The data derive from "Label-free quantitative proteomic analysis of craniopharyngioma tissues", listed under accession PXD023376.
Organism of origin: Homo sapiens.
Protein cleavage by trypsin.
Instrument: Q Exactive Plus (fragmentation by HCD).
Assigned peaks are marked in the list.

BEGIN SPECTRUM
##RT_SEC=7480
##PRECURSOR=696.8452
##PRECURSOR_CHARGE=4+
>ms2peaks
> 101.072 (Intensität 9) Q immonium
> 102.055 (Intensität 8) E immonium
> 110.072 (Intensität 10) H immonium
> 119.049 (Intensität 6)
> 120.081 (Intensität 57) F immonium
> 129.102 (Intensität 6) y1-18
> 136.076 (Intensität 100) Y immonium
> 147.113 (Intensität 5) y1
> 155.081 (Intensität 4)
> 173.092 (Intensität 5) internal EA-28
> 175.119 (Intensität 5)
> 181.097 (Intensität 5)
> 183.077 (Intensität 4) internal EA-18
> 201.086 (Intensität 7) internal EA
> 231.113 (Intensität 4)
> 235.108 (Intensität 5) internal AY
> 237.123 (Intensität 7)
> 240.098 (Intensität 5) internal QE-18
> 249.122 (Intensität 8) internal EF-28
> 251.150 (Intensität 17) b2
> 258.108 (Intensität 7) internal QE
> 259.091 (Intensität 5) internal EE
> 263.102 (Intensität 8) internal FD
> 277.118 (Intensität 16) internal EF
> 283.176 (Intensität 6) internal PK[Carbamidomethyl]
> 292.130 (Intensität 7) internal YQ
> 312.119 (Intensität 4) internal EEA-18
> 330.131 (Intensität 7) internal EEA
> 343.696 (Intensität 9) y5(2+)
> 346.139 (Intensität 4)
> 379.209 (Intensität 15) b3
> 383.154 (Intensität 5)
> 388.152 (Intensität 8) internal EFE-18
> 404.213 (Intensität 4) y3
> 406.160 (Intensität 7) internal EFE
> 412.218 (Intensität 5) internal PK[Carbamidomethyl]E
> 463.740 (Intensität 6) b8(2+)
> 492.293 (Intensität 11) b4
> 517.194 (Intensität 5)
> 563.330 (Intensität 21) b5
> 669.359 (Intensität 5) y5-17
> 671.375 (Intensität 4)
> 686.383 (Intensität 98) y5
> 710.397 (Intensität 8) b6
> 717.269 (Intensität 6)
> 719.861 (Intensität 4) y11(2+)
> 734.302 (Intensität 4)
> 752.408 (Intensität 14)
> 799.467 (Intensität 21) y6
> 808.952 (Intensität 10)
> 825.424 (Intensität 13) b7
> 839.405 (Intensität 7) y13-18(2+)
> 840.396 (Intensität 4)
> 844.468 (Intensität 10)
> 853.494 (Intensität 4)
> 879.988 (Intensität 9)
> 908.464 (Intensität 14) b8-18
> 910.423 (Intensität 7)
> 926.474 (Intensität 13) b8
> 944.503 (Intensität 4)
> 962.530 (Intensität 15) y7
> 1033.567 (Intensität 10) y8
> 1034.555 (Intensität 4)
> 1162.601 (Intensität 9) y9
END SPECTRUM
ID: LHQLAFDTYQEFEEAYIPK[Carbamidomethyl]EQK [likely]